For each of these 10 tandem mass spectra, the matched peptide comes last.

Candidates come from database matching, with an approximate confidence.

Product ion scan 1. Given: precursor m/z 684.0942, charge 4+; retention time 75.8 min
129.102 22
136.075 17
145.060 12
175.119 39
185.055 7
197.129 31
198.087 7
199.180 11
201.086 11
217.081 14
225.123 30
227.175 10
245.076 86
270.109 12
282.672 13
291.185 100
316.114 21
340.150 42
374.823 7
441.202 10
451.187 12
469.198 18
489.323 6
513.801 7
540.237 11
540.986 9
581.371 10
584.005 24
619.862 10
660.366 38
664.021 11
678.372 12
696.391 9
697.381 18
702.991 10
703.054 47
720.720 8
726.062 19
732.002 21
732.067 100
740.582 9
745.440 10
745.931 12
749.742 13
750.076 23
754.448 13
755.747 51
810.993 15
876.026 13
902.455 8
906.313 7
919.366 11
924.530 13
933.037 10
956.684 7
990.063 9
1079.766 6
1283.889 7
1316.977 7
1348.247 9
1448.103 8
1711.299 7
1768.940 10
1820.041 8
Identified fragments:
175.119,y_1+
581.371,y_4+
291.185,y_4++
696.391,y_5+
540.986,y_13+++
584.005,y_14+++
225.123,b_2+
340.150,b_3+
469.198,b_4+
540.237,b_5+
282.672,y_4-NH3++
678.372,y_5-H2O+
451.187,b_4-H2O+
197.129,a_2+
441.202,a_4+
316.114,internal DEA
Proposed peptides: {"[Gln->pyro-Glu]-QLDEASGANDEIVQLRSEVDHLRR": "90%"}
Chemical formula: C113H185N37O42
Calculated mass: 2732.3478 Da
Mass error: -0.0 ppm
Intensity explained: 33%
Neutral mass: 2732.348 Da

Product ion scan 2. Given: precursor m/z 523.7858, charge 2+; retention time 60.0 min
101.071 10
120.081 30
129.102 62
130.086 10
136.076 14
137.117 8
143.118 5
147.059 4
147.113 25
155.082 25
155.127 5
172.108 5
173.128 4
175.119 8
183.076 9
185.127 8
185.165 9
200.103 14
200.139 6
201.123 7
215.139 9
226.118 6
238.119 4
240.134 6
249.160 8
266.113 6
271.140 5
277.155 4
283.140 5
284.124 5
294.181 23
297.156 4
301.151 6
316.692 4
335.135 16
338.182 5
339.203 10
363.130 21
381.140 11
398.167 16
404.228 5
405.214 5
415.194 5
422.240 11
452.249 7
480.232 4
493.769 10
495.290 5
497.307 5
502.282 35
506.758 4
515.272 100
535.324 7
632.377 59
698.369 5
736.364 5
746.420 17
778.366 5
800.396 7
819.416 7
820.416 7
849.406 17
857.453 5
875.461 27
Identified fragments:
147.113,y_1+
294.181,y_2+
422.240,y_3+
535.324,y_4+
632.377,y_5+
316.692,y_5++
746.420,y_6+
875.461,y_7+
172.108,b_1+
301.151,b_2+
415.194,b_3+
129.102,y_1-H2O+
130.086,y_1-NH3+
277.155,y_2-NH3+
404.228,y_3-H2O+
405.214,y_3-NH3+
857.453,y_7-H2O+
283.140,b_2-H2O+
284.124,b_2-NH3+
398.167,b_3-NH3+
736.364,b_6-NH3+
515.272,parent-NH3++
339.203,internal PLQ
101.071,imm. Q
120.081,imm. F
Proposed peptides: {"[Carbamyl]-KENPLQFK": "99%"}
Chemical formula: C47H75N13O14
Calculated mass: 1045.5556 Da
Mass error: +1.3 ppm
Intensity explained: 57%
Neutral mass: 1045.557 Da

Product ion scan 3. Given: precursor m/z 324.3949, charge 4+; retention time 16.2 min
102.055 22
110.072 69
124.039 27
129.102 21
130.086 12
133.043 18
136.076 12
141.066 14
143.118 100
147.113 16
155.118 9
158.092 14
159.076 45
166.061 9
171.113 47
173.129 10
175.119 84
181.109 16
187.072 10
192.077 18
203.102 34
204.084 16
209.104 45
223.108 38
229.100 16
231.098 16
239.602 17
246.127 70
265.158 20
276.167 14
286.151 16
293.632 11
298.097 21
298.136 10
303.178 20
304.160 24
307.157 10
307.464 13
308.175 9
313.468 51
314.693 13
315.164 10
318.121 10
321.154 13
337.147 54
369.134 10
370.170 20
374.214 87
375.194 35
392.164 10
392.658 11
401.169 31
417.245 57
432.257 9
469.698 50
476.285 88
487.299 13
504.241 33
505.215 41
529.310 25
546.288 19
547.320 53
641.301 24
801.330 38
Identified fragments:
175.119,y_1+
304.160,y_2+
504.241,y_4+
641.301,y_5+
321.154,y_5++
801.330,y_6+
401.169,y_6++
469.698,y_7++
313.468,y_7+++
505.215,y_8++
337.147,y_8+++
370.170,y_9+++
187.072,b_2+
307.464,b_8+++
158.092,y_1-NH3+
286.151,y_2-H2O+
392.164,y_6-H2O++
392.658,y_6-NH3++
159.076,a_2+
369.134,internal AHC[Carbamidomethyl]
102.055,imm. E
110.072,imm. H
133.043,imm. C(cam)
Proposed peptides: {"DAVAHC[Carbamidomethyl]HEAER": "99%"}
Chemical formula: C51H79N19O19S
Calculated mass: 1293.5520 Da
Mass error: -1.2 ppm
Intensity explained: 39%
Neutral mass: 1293.550 Da

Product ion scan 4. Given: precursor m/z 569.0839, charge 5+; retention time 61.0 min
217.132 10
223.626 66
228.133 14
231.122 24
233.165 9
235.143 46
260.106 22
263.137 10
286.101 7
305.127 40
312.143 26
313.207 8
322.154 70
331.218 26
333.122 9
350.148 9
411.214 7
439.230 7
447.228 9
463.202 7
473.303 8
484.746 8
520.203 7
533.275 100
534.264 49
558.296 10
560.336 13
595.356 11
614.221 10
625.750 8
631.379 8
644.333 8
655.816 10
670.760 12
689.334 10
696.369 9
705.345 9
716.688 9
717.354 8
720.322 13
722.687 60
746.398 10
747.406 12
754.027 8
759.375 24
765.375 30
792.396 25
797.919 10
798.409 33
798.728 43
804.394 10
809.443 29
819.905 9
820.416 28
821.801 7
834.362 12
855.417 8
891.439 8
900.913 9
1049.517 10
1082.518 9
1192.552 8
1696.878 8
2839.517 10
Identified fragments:
331.218,y_2+
223.626,y_3++
411.214,y_6++
484.746,y_7++
533.275,y_8++
558.296,y_12+++
722.687,y_16+++
765.375,y_17+++
798.409,y_18+++
350.148,b_2+
891.439,b_7+
313.207,y_2-H2O+
804.394,y_6-NH3+
759.375,b_6-H2O+
322.154,a_2+
228.133,internal VQ
235.143,internal YV-CO
263.137,internal YV
Proposed peptides: {"WYVVQTNYDRWKHPFFLDDRR": "99%"}
Chemical formula: C134H185N37O33
Calculated mass: 2840.3936 Da
Mass error: -3.7 ppm
Intensity explained: 46%
Neutral mass: 2840.383 Da

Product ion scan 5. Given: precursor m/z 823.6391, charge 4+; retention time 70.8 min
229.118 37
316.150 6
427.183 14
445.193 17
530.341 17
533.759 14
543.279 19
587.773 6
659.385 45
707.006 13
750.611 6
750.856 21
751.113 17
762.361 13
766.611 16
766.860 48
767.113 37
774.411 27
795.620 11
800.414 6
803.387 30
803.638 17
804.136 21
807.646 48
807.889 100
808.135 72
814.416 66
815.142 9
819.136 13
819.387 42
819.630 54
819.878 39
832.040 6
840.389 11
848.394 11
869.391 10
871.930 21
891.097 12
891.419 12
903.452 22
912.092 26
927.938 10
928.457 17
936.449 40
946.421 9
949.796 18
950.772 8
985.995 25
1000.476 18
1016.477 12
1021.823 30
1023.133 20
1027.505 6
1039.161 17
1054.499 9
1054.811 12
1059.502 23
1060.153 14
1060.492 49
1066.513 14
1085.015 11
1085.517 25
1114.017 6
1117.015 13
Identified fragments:
530.341,y_4+
659.385,y_5+
774.411,y_6+
903.452,y_7+
1066.513,y_8+
533.759,y_8++
814.416,y_12++
543.279,y_12+++
871.930,y_13++
936.449,y_14++
1117.015,y_17++
869.391,y_20+++
912.092,y_21+++
949.796,y_22+++
766.611,y_24++++
1060.153,y_25+++
229.118,b_2+
316.150,b_3+
445.193,b_4+
800.414,b_7+
587.773,b_10++
927.938,y_14-NH3++
1085.015,y_17-CH4SO++
427.183,b_4-H2O+
819.136,parent-H2O++++
819.387,parent-NH3++++
766.860,y_24++++ isotope
767.113,y_24++++ 2nd isotope
819.630,parent-NH3++++ isotope
819.878,parent-NH3++++ 2nd isotope
1060.492,y_25+++ isotope
1085.517,y_17-CH4SO++ isotope
Proposed peptides: {"LDSELKNMQDM[Oxidation]VEDYRNKYEDEINKR": "95%"}
Chemical formula: C137H219N39O51S2
Calculated mass: 3290.5184 Da
Mass error: +2.7 ppm
Intensity explained: 55%
Neutral mass: 3290.527 Da

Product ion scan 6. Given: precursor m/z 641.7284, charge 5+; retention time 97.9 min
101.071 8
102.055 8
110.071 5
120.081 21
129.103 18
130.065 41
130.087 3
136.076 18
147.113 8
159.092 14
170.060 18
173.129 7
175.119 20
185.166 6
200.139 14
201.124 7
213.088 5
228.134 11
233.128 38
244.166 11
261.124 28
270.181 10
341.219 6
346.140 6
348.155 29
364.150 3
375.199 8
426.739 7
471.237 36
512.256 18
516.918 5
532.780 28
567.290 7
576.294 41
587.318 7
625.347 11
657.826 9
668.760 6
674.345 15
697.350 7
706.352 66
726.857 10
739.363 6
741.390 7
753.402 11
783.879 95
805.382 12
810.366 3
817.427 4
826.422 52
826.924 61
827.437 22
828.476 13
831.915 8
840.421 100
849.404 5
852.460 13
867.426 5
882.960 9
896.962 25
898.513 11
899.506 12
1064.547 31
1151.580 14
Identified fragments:
175.119,y_1+
375.199,y_3+
512.256,y_4+
625.347,y_5+
753.402,y_6+
426.739,y_7++
1064.547,y_9+
532.780,y_9++
1151.580,y_10+
576.294,y_10++
657.826,y_11++
706.352,y_12++
471.237,y_12+++
726.857,b_12++
783.879,b_13++
840.421,b_14++
896.962,b_15++
567.290,y_10-H2O++
697.350,y_12-H2O++
831.915,b_14-NH3++
200.139,internal NL-CO
213.088,internal PD
228.134,internal NL
233.128,internal PY-CO
261.124,internal PY
341.219,internal NLI
348.155,internal PYS
101.071,imm. Q
102.055,imm. E
110.071,imm. H
136.076,imm. Y
Proposed peptides: {"RPEIPTEQSREENLIPYSPDVQIHAER selected as M+1": "90%"}
Chemical formula: C138H219N41O47
Calculated mass: 3202.6007 Da
Intensity explained: 62%
Neutral mass: 3203.606 Da (M+1 peak)

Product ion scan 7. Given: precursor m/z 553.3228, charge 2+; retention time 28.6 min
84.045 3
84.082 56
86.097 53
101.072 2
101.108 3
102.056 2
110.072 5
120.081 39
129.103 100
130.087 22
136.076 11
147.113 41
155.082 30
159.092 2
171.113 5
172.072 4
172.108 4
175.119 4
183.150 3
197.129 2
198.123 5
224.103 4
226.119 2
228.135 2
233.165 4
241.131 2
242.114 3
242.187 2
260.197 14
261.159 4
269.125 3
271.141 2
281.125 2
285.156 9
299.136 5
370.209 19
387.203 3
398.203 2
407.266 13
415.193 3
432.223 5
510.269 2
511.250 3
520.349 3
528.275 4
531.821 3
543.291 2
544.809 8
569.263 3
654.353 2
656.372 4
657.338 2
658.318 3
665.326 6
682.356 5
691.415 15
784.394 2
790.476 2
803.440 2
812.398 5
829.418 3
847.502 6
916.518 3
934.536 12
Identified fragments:
147.113,y_1+
260.197,y_2+
407.266,y_3+
520.349,y_4+
691.415,y_6+
790.476,y_7+
847.502,y_8+
934.536,y_9+
172.108,b_1+
129.103,y_1-H2O+
130.087,y_1-NH3+
242.187,y_2-H2O+
916.518,y_9-H2O+
241.131,b_2-H2O+
242.114,b_2-NH3+
299.136,b_3-NH3+
398.203,b_4-NH3+
569.263,b_6-NH3+
682.356,b_7-NH3+
829.418,b_8-NH3+
544.809,parent-NH3++
172.072,internal GN
228.135,internal NI
233.165,internal IF-CO
261.159,internal IF
271.141,internal VGN
285.156,internal GNI
432.223,internal GNIF
84.082,imm. K-NH3
86.097,imm. L/I
101.108,imm. K
120.081,imm. F
Proposed peptides: {"[Carbamyl]-KSGVGNIFIK": "99%"}
Chemical formula: C50H84N14O14
Calculated mass: 1104.6291 Da
Mass error: +1.7 ppm
Intensity explained: 75%
Neutral mass: 1104.631 Da

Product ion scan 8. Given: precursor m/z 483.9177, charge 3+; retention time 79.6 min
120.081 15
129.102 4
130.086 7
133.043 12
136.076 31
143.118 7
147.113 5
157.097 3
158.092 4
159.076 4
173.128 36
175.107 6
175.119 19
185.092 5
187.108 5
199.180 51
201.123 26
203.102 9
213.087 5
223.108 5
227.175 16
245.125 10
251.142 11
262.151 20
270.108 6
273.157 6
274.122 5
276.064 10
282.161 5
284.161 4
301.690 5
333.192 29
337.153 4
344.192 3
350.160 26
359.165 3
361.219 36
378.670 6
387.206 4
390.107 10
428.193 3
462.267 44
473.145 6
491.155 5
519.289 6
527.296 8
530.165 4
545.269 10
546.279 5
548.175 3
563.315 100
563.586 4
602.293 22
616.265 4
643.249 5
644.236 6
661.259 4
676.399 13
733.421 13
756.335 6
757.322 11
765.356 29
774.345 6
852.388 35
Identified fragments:
175.119,y_1+
262.151,y_2+
361.219,y_3+
462.267,y_4+
563.315,y_5+
282.161,y_5++
676.399,y_6+
733.421,y_7+
227.175,b_2+
387.206,b_3+
774.345,b_7+
158.092,y_1-NH3+
245.125,y_2-NH3+
344.192,y_3-NH3+
273.157,y_5-H2O++
756.335,b_7-H2O+
757.322,b_7-NH3+
199.180,a_2+
159.076,internal TG
173.128,internal TV-CO
175.107,internal TT-CO
185.092,internal TT-H2O
187.108,internal VS
201.123,internal TV
203.102,internal TT
274.122,internal IC[Carbamidomethyl]
276.064,internal C[Carbamidomethyl]D
390.107,internal C[Carbamidomethyl]DN
491.155,internal C[Carbamidomethyl]DNT
133.043,imm. C(cam)
Proposed peptides: {"IIC[Carbamidomethyl]DNTGITTVSR": "99%"}
Chemical formula: C59H104N18O22S
Calculated mass: 1448.7293 Da
Mass error: +1.3 ppm
Intensity explained: 60%
Neutral mass: 1448.731 Da

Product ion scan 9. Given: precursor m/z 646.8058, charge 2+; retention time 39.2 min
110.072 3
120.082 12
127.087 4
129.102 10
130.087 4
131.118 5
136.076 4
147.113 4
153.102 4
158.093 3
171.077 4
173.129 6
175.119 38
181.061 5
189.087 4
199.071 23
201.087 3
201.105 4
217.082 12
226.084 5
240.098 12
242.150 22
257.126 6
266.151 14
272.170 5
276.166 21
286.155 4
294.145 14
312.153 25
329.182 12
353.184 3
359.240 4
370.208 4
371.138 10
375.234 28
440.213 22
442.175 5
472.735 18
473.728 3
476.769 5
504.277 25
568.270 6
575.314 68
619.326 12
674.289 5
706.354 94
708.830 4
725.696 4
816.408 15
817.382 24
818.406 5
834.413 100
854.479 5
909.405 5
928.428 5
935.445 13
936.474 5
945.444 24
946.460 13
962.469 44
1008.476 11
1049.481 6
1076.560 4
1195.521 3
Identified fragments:
175.119,y_1+
276.166,y_2+
375.234,y_3+
504.277,y_4+
575.314,y_5+
706.354,y_6+
834.413,y_7+
962.469,y_8+
217.082,b_2+
158.093,y_1-NH3+
816.408,y_7-H2O+
817.382,y_7-NH3+
945.444,y_8-NH3+
472.735,y_8-H2O++
199.071,b_2-H2O+
312.153,b_3-H2O+
440.213,b_4-H2O+
568.270,b_5-H2O+
189.087,a_2+
201.087,internal AE
242.150,internal LQ
257.126,internal QQ
329.182,internal SLQ
370.208,internal LQQ
Proposed peptides: {"ESLQQMAEVTR selected as M+1": "90%"}
Chemical formula: C52H90N16O20S
Calculated mass: 1290.6238 Da
Intensity explained: 72%
Neutral mass: 1291.597 Da (M+1 peak)

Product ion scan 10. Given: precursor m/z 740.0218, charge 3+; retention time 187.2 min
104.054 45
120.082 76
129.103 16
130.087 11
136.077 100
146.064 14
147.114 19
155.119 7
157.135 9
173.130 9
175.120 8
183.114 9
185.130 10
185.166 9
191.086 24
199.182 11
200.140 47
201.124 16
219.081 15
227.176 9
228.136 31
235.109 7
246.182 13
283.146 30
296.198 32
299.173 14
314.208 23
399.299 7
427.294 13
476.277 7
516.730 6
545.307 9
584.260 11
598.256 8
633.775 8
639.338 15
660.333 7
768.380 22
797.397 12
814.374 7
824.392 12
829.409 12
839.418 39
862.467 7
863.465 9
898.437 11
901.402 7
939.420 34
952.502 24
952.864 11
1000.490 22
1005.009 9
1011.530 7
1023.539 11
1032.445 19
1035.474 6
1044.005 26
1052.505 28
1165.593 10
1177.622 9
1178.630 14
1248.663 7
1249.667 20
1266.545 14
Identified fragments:
147.114,y_1+
246.182,y_2+
476.277,y_4+
639.338,y_5+
768.380,y_6+
839.418,y_7+
952.502,y_8+
1023.539,y_9+
1000.490,y_18++
1044.005,y_19++
219.081,b_2+
1032.445,b_10+
516.730,b_10++
598.256,b_11++
1266.545,b_12+
633.775,b_12++
129.103,y_1-H2O+
130.087,y_1-NH3+
191.086,a_2+
157.135,internal AL-CO
185.130,internal AL
235.109,internal YA
104.054,imm. M
136.077,imm. Y
Proposed peptides: {"MSGN[Deamidated]GRELGEYALAEYTEVK": "99%"}
Chemical formula: C95H148N24O35S
Calculated mass: 2217.0260 Da
Mass error: +7.9 ppm
Intensity explained: 44%
Neutral mass: 2217.044 Da

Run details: organism=Homo sapiens. Proteins were digested with trypsin. Fragmentation was done with HCD.